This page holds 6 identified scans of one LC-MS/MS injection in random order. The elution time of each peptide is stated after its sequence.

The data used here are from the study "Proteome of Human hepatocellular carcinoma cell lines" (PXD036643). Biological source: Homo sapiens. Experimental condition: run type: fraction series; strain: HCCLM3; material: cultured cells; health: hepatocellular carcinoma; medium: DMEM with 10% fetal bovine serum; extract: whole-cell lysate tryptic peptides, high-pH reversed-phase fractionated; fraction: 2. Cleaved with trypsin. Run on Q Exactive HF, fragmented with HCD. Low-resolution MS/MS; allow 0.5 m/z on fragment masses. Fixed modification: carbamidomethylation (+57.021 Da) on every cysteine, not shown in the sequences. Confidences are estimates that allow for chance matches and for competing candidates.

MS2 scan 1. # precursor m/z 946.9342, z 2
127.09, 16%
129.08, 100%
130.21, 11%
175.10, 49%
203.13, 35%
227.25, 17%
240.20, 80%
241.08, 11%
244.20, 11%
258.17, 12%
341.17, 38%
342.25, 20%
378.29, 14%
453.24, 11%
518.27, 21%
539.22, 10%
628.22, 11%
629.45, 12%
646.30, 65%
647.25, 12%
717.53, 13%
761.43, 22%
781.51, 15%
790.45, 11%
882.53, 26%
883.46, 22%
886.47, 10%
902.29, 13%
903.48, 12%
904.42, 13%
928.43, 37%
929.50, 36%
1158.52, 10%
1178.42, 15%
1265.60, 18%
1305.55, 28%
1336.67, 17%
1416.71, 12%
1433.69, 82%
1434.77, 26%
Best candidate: AMEKPASTNSDDVRDEK
Estimated confidence: very high, 99%
Annotated peaks: 129.08 y1-18, 175.10 a2, 203.13 b2, 258.17 y2-18, 539.22 b5-18 or y9^2, 628.22 b6, 629.45 y5-17, 646.30 y5, 647.25 y5+i, 717.53 y13^2, 761.43 y6, 781.51 y14^2, 1178.42 y10, 1265.60 y11, 1336.67 y12, 1416.71 y13-17, 1433.69 y13, 1434.77 y13+i
RT: 23.7 min

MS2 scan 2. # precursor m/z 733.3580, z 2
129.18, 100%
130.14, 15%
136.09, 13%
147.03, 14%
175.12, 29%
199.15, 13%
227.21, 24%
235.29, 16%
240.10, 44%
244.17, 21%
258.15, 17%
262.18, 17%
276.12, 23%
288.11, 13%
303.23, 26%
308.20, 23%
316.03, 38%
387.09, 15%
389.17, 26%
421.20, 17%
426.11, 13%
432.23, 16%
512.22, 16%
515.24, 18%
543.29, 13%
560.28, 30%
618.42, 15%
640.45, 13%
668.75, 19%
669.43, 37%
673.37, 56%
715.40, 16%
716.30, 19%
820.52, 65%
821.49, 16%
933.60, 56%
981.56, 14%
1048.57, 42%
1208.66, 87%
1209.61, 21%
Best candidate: EKCDLFIQEGAR
Estimated confidence: very high, 99%
Annotated peaks: 175.12 y1, 240.10 b2-18, 258.15 b2, 303.23 y3, 432.23 y4, 515.24 b4-18, 543.29 y5-17, 560.28 y5, 673.37 y6, 820.52 y7, 821.49 y7+i, 933.60 y8, 1048.57 y9, 1208.66 y10, 1209.61 y10+i
RT: 37.0 min

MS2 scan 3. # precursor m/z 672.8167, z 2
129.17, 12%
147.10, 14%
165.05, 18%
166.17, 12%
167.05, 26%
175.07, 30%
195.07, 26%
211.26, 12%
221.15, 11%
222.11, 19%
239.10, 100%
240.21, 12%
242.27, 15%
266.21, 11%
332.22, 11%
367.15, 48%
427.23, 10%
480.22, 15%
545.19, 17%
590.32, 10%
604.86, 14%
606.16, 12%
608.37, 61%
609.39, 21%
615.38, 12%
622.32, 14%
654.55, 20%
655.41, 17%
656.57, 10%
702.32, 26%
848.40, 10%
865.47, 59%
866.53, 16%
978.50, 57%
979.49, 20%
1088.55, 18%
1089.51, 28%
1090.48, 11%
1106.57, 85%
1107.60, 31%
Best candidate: THQLYSTSHDR
Estimated confidence: very high, 99%
Annotated peaks: 175.07 y1, 211.26 a2, 221.15 b2-18, 222.11 b2-17, 239.10 b2, 367.15 b3, 427.23 y3, 480.22 b4, 622.32 y10^2, 702.32 y6, 848.40 y7-17, 865.47 y7, 866.53 y7+i, 978.50 y8, 979.49 y8+i, 1088.55 y9-18, 1089.51 y9-17, 1090.48 y9-17+i, 1106.57 y9, 1107.60 y9+i
RT: 12.2 min

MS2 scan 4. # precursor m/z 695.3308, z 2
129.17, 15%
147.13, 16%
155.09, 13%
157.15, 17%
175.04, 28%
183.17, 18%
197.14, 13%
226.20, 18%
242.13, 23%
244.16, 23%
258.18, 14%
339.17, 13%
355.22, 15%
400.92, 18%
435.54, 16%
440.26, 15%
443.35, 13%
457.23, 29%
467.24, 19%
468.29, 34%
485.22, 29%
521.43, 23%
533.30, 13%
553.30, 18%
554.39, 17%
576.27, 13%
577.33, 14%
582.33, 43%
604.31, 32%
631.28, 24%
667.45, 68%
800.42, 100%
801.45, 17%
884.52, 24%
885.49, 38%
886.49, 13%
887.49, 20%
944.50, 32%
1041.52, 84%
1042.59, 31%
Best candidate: SSSSPGSPVASSPSR
Estimated confidence: very high, 99%
Annotated peaks: 147.13 a2, 157.15 y1-18 or b2-18, 175.04 b2 or y1, 244.16 y2-18 or b3-18, 400.92 y8^2, 485.22 b6-18, 521.43 y11^2, 533.30 y5, 604.31 y6, 800.42 y8, 801.45 y8+i, 887.49 y9, 944.50 y10, 1041.52 y11, 1042.59 y11+i
RT: 17.0 min

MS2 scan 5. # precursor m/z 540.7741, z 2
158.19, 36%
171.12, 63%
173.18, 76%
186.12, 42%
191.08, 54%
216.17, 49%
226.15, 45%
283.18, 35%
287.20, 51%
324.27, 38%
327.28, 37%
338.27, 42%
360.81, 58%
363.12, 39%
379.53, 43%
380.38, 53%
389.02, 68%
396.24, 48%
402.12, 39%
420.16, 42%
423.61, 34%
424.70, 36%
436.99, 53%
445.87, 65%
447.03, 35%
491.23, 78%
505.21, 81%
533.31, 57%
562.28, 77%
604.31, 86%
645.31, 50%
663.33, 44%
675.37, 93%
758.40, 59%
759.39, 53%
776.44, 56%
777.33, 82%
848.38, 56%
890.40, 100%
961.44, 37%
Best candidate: IGPQHAATNAT
Estimated confidence: very high, 99%
Annotated peaks: 171.12 b2, 191.08 y2, 396.24 b4, 533.31 b5, 604.31 b6, 675.37 b7, 758.40 b8-18, 776.44 b8, 890.40 b9, 961.44 b10
RT: 15.6 min

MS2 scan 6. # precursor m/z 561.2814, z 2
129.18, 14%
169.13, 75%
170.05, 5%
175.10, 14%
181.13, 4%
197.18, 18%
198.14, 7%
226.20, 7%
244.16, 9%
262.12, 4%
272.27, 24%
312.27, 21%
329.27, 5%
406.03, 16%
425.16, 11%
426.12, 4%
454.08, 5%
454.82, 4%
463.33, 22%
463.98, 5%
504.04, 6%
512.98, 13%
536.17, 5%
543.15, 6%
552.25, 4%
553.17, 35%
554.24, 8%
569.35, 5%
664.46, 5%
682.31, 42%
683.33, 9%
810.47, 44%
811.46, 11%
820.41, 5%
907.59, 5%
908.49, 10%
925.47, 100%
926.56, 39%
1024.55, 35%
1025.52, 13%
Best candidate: PVDKEQYSR
Estimated confidence: very high, 99%
Annotated peaks: 169.13 a2, 175.10 y1, 197.18 b2, 244.16 y2-18, 262.12 y2, 312.27 b3, 406.03 y6^2, 425.16 y3, 426.12 y3+i, 463.33 y7^2, 512.98 y8^2, 552.25 b5-17, 553.17 y4, 554.24 y4+i, 569.35 b5, 664.46 y5-18, 682.31 y5, 683.33 y5+i, 810.47 y6, 811.46 y6+i, 907.59 y7-18, 908.49 y7-17, 925.47 y7, 926.56 y7+i, 1024.55 y8, 1025.52 y8+i
RT: 11.6 min